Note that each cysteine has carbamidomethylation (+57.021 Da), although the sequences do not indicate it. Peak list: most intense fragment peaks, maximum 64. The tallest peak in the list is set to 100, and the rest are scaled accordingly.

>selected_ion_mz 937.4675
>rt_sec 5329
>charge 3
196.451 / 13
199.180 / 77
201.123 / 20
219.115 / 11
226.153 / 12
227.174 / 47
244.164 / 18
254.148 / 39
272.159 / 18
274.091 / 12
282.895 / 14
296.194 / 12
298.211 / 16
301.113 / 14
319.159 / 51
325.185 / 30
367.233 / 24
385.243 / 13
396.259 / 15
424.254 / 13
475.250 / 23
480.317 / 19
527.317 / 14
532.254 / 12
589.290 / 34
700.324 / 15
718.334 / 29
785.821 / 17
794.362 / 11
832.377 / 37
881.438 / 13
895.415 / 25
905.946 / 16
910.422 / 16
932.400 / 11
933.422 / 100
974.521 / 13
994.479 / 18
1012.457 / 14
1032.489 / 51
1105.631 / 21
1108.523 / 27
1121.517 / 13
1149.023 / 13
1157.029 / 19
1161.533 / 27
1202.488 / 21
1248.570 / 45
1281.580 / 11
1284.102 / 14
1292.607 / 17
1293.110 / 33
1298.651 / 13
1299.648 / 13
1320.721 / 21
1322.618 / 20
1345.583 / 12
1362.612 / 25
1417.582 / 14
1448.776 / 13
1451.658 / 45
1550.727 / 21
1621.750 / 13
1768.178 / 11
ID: LLASLAALGHSASQQNSEVTNENGVGDK
Reliability: almost certain
From protein: N-alpha-acetyltransferase 25, NatB auxiliary subunit (NAA25, A0A671UG68)
Location: 697-724
Order taken from the database: A7-A12, S13-Q14, G24-V25, G26-K28
Marked peaks: 199.18 a2, 201.12 int SL, 227.17 b2, 272.16 int LAS, 298.21 b3, 301.11 int ENG, 319.16 y3, 367.23 b4-H2O, 385.24 b4, 475.25 y5, 480.32 b5-H2O, 589.29 y6, 700.32 y7-H2O, 718.33 y7, 832.38 y8, 881.44 b18-NH3^2, 933.42 y9, 1032.49 y10, 1105.63 b12, 1121.52 y22^2, 1157.03 y23^2, 1161.53 y11, 1248.57 y12, 1284.10 y26-NH3^2, 1292.61 y26^2, 1293.11 y26^2 iso1, 1320.72 b14, 1345.58 y13-NH3, 1362.61 y13, 1448.78 b15
Probable second peptide in the scan: GPVAVEDVNVTFEDQQK, 2+, precursor 937.96. Ions: 254.15 b3, 325.19 b4, 424.25 b5, 794.36 y6, 895.42 y7, 994.48 y8, 1108.52 y9, 1322.62 y11, 1451.66 y12, 1550.73 y13

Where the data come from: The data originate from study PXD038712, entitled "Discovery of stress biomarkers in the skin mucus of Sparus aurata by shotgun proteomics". The sample originates from Sparus aurata. Sample details: material: skin mucus; treatment: hypoxia. Proteins were digested with trypsin. Measurements were performed with Q Exactive as the instrument.